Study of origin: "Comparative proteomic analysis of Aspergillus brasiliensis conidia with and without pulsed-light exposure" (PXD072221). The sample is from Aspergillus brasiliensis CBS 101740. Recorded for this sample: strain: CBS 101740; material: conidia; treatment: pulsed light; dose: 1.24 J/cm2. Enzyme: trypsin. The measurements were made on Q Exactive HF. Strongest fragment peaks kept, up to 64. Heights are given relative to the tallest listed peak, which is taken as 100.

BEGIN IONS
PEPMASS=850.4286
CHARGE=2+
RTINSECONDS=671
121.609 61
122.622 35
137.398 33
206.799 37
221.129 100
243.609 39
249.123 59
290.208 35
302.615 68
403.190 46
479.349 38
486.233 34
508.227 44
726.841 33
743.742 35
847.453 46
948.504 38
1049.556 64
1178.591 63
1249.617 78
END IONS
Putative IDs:
  TFTTAETTTNANTAKK (prob. 90%)
Molecular formula: C71H118N20O28; Share of listed intensity explained: 45%; Measured neutral mass: 1698.843 Da
Assignments: a2 (221.129), b2 (249.123), y8 (847.453), y9 (948.504), y10 (1049.556), y11 (1178.591), y12 (1249.617)